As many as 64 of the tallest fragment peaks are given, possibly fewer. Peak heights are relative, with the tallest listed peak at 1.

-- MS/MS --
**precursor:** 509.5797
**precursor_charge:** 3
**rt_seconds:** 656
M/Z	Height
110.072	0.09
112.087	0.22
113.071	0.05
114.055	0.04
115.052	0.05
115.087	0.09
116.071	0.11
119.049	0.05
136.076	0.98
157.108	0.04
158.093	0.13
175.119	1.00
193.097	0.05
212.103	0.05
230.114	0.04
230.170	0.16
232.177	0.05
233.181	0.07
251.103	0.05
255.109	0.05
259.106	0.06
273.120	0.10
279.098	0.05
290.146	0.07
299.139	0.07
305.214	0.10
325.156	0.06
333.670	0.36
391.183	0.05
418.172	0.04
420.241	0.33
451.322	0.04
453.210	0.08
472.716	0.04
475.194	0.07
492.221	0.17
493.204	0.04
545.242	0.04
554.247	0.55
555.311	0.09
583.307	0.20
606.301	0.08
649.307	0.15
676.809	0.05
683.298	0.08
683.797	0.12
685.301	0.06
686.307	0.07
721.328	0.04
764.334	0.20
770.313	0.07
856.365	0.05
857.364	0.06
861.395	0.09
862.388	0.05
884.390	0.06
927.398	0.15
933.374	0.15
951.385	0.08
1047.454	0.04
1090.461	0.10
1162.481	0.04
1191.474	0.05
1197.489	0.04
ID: (tmtpro)-DYYDRGYDR (confident)
Mods: a TMTpro tag on the N-terminus
Monoisotopic mass: 1525.7122 Da
Mass error: +3.3 ppm
Share of listed intensity explained: 70%
Backbone bonds with an ion: 7 of 8
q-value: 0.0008
From protein: Transformer-2 protein homolog beta (Tra2b, P62996)
Position in protein: 220-228
Protein's organism: Mus musculus
Residues whose order the peaks leave open: R5-G6
Fragment assignments:
112.087  immonium R-NH3
136.076  immonium Y
157.108  y1-H2O
158.093  y1-NH3
175.119  y1
251.103  YD-CO internal
273.120  y2-NH3
279.098  YD internal
290.146  y2
305.214  intact tag
325.156  y5-NH3++
333.670  y5++
391.183  y6++
420.241  b1
453.210  y3
472.716  y7++
492.221  y4-H2O
493.204  y4-NH3
545.242  y8-H2O++
554.247  y8++
555.311  a2
583.307  b2
649.307  y5-NH3
676.809  b8++
764.334  y6-NH3
861.395  b4
927.398  y7-NH3
1090.461  y8-NH3

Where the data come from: Sample from Mus musculus. Sample details: run type: fraction series; material: liver; fraction: 15. Proteolysis was carried out with trypsin. Fragmentation was carried out by HCD, with Orbitrap Exploris 480 as the instrument.